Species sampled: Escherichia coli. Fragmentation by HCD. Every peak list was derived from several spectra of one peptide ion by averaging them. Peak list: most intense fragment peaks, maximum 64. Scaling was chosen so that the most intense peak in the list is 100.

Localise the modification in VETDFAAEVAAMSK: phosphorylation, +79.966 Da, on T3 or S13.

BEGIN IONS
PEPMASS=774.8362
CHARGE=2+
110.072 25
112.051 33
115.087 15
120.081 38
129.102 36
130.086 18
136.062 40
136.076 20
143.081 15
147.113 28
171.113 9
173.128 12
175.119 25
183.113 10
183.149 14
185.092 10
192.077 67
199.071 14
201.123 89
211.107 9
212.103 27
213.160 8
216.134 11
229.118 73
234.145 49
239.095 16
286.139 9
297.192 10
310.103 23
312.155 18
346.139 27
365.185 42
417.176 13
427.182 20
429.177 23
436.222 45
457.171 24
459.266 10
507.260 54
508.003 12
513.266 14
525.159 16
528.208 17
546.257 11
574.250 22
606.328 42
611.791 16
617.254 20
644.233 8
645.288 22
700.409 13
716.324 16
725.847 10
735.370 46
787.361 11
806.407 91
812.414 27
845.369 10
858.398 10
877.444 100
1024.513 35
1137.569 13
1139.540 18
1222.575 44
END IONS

Position of the modification: T3. Written out: VET(+79.97)DFAAEVAAMSK. The evidence from y5 at 507.260, y8 at 806.407 and y9 at 877.444 fits T3 and not S13.

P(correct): 0.99
Peak identities: 115.087 internal-AA-CO | 120.081 imm(F) | 129.102 y1-H2O | 130.086 y1-NH3 | 143.081 internal-AA | 147.113 y1 | 171.113 internal-VA | 201.123 a2 | 211.107 b2-H2O | 216.134 y2-H2O | 229.118 b2 | 234.145 y2 | 312.155 b3-H3PO4 | 365.185 y3 | 427.182 b4-H3PO4 | 436.222 y4 | 507.260 y5 | 525.159 b4 | 574.250 b5-H3PO4 | 606.328 y6 | 611.791 y12-H3PO4++ | 645.288 b6-H3PO4 | 716.324 b7-H3PO4 | 725.847 parent-H3PO4++ | 735.370 y7 | 806.407 y8 | 845.369 b8-H3PO4 | 877.444 y9 | 1024.513 y10 | 1139.540 y11 | 1222.575 y12-H3PO4